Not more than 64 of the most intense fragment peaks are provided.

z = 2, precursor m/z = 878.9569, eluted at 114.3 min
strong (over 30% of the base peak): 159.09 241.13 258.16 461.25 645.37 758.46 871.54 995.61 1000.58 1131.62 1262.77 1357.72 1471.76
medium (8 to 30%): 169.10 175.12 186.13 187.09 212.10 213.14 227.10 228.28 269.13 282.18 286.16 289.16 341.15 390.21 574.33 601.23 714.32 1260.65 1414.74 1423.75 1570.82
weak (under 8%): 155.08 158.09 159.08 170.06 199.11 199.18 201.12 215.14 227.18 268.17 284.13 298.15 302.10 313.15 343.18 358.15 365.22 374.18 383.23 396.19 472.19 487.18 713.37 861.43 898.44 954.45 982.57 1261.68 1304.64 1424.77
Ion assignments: 175.12 [y1 +R] | 289.16 [y3 +GG] | 390.21 [y4 +T] | 461.25 [y5 +A] | 574.33 [y6 +I] | 645.37 [y7 +A] | 758.46 [y8 +I] | 871.54 [y9 +L] | 1000.58 [y10 +E] | 1131.62 [y11 +M] | 1260.65 [y12 +E] | 1357.72 [y13 +P] | 1414.74 [y14 +G] | 1471.76 [y15 +G] | 1570.82 [y16 +V] | 286.16 [b2 +WV] | 343.18 [b3 +G] | 158.09 [y1-NH3] | 982.57 [y10-H2O] | 258.16 [a2] | 155.08 [internal GP] | 159.08 [internal TG] | 199.11 [internal PE-CO] | 199.18 [internal LI-CO] | 212.10 [internal GGP] | 227.10 [internal PE] | 227.18 [internal LI] | 284.13 [internal GPE] | 341.15 [internal GGPE] | 358.15 [internal PEM] | 374.18 [internal MEL] | 487.18 [internal PEME] | 159.09 [Imm-W]
Candidates:
1. WVGGPEMELIAIATGGR 99%
Mods: none; Molecular formula: C78H125N21O23S; Calculated mass: 1755.8978 Da; Matched intensity: 69%; Backbone bonds with an ion: 15 of 16; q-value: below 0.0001; Source protein: T-complex protein 1 subunit epsilon (101743807, A0A8R1WPM8); Location: 325-341; Order taken from the database: none

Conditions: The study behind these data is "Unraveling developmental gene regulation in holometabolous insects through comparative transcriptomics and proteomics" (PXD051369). This one is from Bombyx mori. Sample conditions: material: whole animal; time: pupa, day 3 post-pupation; stage: pupa. Digestion protease: trypsin. Precursors were fragmented using HCD; instrument: Orbitrap Exploris 480.